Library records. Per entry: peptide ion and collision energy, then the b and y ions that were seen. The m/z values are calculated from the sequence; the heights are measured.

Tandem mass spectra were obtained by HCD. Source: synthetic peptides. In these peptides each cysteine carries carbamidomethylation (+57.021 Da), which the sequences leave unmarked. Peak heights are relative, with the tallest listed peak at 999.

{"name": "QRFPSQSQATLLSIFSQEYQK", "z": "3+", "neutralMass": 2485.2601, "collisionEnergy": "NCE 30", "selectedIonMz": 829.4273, "peak_mz": [147.113, 275.171, 285.167, 432.235, 438.235, 465.222, 480.238, 515.757, 566.281, 567.277, 616.320, 622.823, 679.365, 695.336, 722.881, 744.379, 782.368, 831.411, 929.436, 959.469, 1030.506, 1042.520, 1129.552, 1131.554, 1242.636, 1244.638, 1355.721, 1357.722], "height": [209, 94, 78, 71, 222, 56, 163, 237, 394, 168, 69, 252, 221, 128, 171, 151, 458, 134, 999, 103, 132, 278, 694, 189, 403, 200, 114, 86], "ion": ["y1", "y2", "b2", "b3", "y3", "y7++", "b8++", "b9++", "b10++", "y4", "b5", "b11++", "b12++", "y5", "b13++", "b6", "y6", "b7", "y7", "b8", "b9", "y8", "y9", "b10", "y10", "b11", "y11", "b12"]}

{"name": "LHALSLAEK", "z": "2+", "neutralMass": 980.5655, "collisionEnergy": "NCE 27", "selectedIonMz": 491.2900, "peak_mz": [147.113, 251.150, 276.155, 322.187, 347.193, 353.716, 434.748, 460.277, 522.303, 547.309, 635.388, 660.393, 706.425, 731.430, 835.467, 868.489], "height": [75, 617, 44, 146, 39, 2, 999, 22, 20, 83, 27, 180, 47, 943, 43, 33], "ion": ["y1", "b2", "y2", "b3", "y3", "b7++", "y8++", "y4", "b5", "y5", "b6", "y6", "b7", "y7", "b8", "y8"]}

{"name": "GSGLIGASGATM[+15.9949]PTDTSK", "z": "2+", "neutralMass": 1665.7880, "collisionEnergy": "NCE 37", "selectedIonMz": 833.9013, "peak_mz": [145.061, 147.113, 202.082, 234.145, 315.166, 335.193, 428.250, 450.219, 551.267, 648.320, 795.355, 896.403, 967.440, 1024.462, 1111.494, 1182.531, 1239.552, 1352.636], "height": [42, 70, 119, 82, 341, 140, 26, 114, 45, 999, 75, 77, 32, 68, 89, 24, 126, 24], "ion": ["b2", "y1", "b3", "y2", "b4", "y3", "b5", "y4", "y5", "y6", "y7", "y8", "y9", "y10", "y11", "y12", "y13", "y14"]}

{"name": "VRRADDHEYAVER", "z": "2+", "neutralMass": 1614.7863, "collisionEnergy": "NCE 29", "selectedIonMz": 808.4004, "peak_mz": [175.119, 256.177, 304.162, 403.230, 412.278, 474.267, 483.315, 598.342, 637.330, 656.823, 680.816, 713.369, 721.345, 766.373, 850.428, 903.432, 979.470, 1018.459, 1133.486, 1204.523, 1360.624, 1441.682], "height": [590, 39, 14, 13, 65, 25, 34, 735, 162, 25, 92, 763, 145, 28, 20, 999, 67, 634, 36, 49, 29, 230], "ion": ["y1", "b2", "y2", "y3", "b3", "y4", "b4", "b5", "y5", "b11++", "y11++", "b6", "b12++", "y6", "b7", "y7", "b8", "y8", "y9", "y10", "y11", "b12"]}

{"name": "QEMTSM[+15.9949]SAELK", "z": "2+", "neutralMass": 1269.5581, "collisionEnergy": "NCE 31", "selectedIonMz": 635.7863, "peak_mz": [147.113, 258.108, 260.197, 389.149, 389.239, 441.715, 460.277, 547.309, 694.344, 781.376, 882.424, 1013.464], "height": [713, 468, 637, 136, 152, 54, 165, 457, 330, 999, 787, 637], "ion": ["y1", "b2", "y2", "b3", "y3", "y8++", "y4", "y5", "y6", "y7", "y8", "y9"]}

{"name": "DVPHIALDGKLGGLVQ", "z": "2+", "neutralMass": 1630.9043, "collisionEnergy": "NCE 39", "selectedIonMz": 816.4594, "peak_mz": [147.076, 215.103, 246.145, 312.155, 359.229, 386.240, 416.250, 449.214, 473.272, 500.295, 562.298, 586.356, 633.336, 637.349, 660.885, 709.412, 714.451, 746.420, 771.472, 861.446, 886.499, 918.468, 999.583, 1046.563, 1070.620, 1159.647, 1183.704, 1273.690, 1320.763, 1417.816], "height": [868, 271, 529, 244, 9, 15, 25, 999, 63, 36, 308, 42, 220, 18, 41, 37, 58, 73, 154, 63, 90, 39, 78, 33, 164, 11, 79, 11, 39, 10], "ion": ["y1", "b2", "y2", "b3", "y3", "y8++", "y4", "b4", "y5", "y10++", "b5", "y6", "b6", "b13++", "y13++", "y14++", "y7", "b7", "y8", "b8", "y9", "b9", "y10", "b10", "y11", "b11", "y12", "b13", "y13", "y14"]}

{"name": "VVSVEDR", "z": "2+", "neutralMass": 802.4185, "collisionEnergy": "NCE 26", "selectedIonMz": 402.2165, "peak_mz": [175.119, 199.144, 259.632, 286.176, 290.146, 303.148, 352.682, 385.245, 419.188, 518.257, 605.289, 704.357], "height": [59, 165, 1, 14, 52, 5, 6, 1, 51, 54, 999, 103], "ion": ["y1", "b2", "y4++", "b3", "y2", "y5++", "y6++", "b4", "y3", "y4", "y5", "y6"]}

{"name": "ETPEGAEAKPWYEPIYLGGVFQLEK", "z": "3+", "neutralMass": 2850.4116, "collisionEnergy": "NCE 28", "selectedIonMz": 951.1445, "peak_mz": [147.113, 231.098, 276.155, 389.239, 517.298, 664.366, 682.385, 763.435, 785.331, 820.456, 849.904, 877.478, 913.426, 990.562, 1069.570, 1134.091, 1153.625, 1169.609, 1198.120, 1262.642, 1266.709, 1311.168, 1363.762, 1488.664, 1492.805], "height": [118, 71, 36, 96, 131, 193, 289, 43, 39, 242, 44, 999, 33, 445, 49, 39, 622, 60, 84, 53, 107, 134, 440, 91, 51], "ion": ["y1", "b2", "y2", "y3", "y4", "y5", "y12++", "y6", "b8", "y7", "b15++", "y8", "b9", "y9", "y18++", "y19++", "y10", "y20++", "y21++", "y22++", "y11", "y23++", "y12", "b13", "y13"]}

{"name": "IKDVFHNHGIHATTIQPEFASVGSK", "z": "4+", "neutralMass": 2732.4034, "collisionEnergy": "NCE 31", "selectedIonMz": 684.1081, "peak_mz": [147.113, 234.145, 242.186, 291.166, 348.190, 357.213, 390.235, 427.730, 433.563, 456.282, 457.242, 461.237, 477.267, 490.925, 496.259, 524.607, 524.770, 524.939, 525.267, 548.304, 562.302, 562.633, 581.312, 604.988, 637.339, 649.841, 680.353, 685.360, 695.372, 718.375, 729.376, 735.884, 740.409, 786.408, 786.904, 824.415, 842.950, 843.446, 854.452, 906.979, 921.468, 991.511, 1020.026, 1049.526, 1161.616, 1162.610, 1246.620], "height": [36, 25, 50, 110, 16, 30, 80, 13, 15, 18, 13, 599, 177, 60, 8, 99, 15, 94, 70, 225, 44, 19, 14, 149, 12, 91, 16, 129, 450, 12, 22, 102, 28, 386, 285, 135, 346, 256, 20, 342, 999, 13, 37, 66, 32, 22, 11], "ion": ["y1", "y2", "b2", "y3", "y7++", "b3", "y4", "b7++", "b11+++", "b4", "b12+++", "y9++", "y5", "b13+++", "b8++", "b14+++", "b9++", "y15+++", "y10++", "y6", "b15+++", "y16+++", "b10++", "b16+++", "b17+++", "b11++", "b18+++", "b12++", "y7", "y14++", "b19+++", "b13++", "b6", "b14++", "y15++", "y8", "b15++", "y16++", "b7", "b16++", "y9", "b8", "b18++", "y10", "b10", "y11", "y23++"]}

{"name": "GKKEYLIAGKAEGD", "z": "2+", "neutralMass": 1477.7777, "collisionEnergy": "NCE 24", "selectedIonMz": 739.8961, "peak_mz": [134.045, 186.124, 191.066, 314.219, 320.109, 391.146, 443.261, 519.241, 544.827, 576.262, 580.345, 606.325, 644.867, 647.299, 673.377, 711.385, 719.409, 760.384, 832.493, 873.468, 903.530, 960.551, 1036.531, 1088.646, 1159.683, 1165.573, 1293.668], "height": [27, 252, 37, 204, 58, 154, 239, 79, 62, 437, 153, 256, 999, 898, 398, 42, 470, 525, 585, 245, 353, 63, 272, 164, 64, 281, 144], "ion": ["y1", "b2", "y2", "b3", "y3", "y4", "b4", "y5", "b10++", "y6", "b11++", "b5", "b12++", "y7", "b13++", "y13++", "b6", "y8", "b7", "y9", "b8", "b9", "y10", "b10", "b11", "y11", "y12"]}

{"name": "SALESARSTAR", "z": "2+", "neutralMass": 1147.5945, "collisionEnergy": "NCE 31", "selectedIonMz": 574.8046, "peak_mz": [159.076, 175.119, 246.156, 272.160, 331.191, 347.204, 374.707, 401.203, 434.236, 439.228, 487.749, 495.770, 531.289, 715.373, 974.490], "height": [328, 999, 95, 394, 56, 69, 869, 124, 254, 112, 80, 205, 118, 127, 654], "ion": ["b2", "y1", "y2", "b3", "y6++", "y3", "y7++", "b4", "y4", "y8++", "b10++", "y9++", "y10++", "b7", "b10"]}

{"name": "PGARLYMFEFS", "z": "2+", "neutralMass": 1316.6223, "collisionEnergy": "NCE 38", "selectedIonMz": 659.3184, "peak_mz": [106.050, 155.081, 226.119, 253.118, 329.687, 382.220, 395.207, 468.742, 495.304, 533.263, 658.367, 789.408, 936.476, 1065.519, 1220.577], "height": [153, 42, 21, 524, 260, 167, 256, 61, 53, 64, 421, 927, 539, 999, 42], "ion": ["y1", "b2", "b3", "y2", "b6++", "b4", "b7++", "b8++", "b5", "b9++", "b6", "b7", "b8", "b9", "y10"]}

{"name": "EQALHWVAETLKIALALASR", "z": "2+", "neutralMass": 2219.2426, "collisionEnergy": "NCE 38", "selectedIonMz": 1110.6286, "peak_mz": [175.119, 258.108, 329.146, 442.230, 579.289, 701.430, 765.368, 814.515, 890.017, 942.609, 1055.693, 1156.741, 1285.784, 1356.821, 1455.889, 1641.969], "height": [539, 455, 809, 120, 526, 139, 372, 341, 167, 252, 201, 389, 357, 999, 897, 550], "ion": ["y1", "b2", "b3", "b4", "b5", "y7", "b6", "y8", "y16++", "y9", "y10", "y11", "y12", "y13", "y14", "y15"]}

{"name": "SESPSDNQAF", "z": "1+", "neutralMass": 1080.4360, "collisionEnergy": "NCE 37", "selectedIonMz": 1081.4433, "peak_mz": [166.086, 217.082, 304.114, 488.199, 603.226, 717.269, 778.337], "height": [526, 999, 592, 81, 190, 132, 169], "ion": ["y1", "b2", "b3", "b5", "b6", "b7", "y7"]}